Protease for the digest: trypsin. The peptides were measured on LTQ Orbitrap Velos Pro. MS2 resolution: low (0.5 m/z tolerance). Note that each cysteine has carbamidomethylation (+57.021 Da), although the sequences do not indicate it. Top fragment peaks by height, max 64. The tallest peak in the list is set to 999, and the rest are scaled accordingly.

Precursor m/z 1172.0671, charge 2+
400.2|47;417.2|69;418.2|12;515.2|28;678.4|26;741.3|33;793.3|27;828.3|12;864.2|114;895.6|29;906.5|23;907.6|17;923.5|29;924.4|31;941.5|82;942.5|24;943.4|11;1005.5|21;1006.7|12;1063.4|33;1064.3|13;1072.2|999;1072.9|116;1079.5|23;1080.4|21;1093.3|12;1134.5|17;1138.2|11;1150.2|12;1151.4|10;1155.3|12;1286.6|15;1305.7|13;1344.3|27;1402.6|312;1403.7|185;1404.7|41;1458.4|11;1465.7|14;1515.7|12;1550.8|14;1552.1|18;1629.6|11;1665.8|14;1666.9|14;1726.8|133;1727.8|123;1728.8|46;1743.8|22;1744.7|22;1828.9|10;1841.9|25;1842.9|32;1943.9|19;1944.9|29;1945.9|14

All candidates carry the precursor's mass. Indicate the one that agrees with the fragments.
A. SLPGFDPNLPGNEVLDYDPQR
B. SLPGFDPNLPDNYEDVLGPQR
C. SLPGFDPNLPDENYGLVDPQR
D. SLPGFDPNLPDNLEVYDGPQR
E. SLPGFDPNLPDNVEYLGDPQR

Final answer: A, SLPGFDPNLPGNEVLDYDPQR.

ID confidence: almost certain
Ion assignments: 400.2 [y3 +PQR] | 515.2 [y4 +D] | 678.4 [y5 +Y] | 793.3 [y6 +D] | 906.5 [y7 +L] | 1005.5 [y8 +V] | 1402.6 [y12] | 1726.8 [y15 +PNL] | 864.2 [y15++] | 1841.9 [y16 +D] | 1072.2 [y19++ +PGF] | 828.3 [b8] | 941.5 [b9 +L] | 1550.8 [b15] | 1665.8 [b16 +D] | 1828.9 [b17 +Y] | 1943.9 [b18 +D] | 923.5 [b9-H2O] | 924.4 [b9-NH3] | 907.6 [y7 13C] | 942.5 [b9 13C] | 1006.7 [y8 13C] | 1403.7 [y12 13C] | 1666.9 [b16 13C] | 1727.8 [y15 13C] | 1842.9 [y16 13C]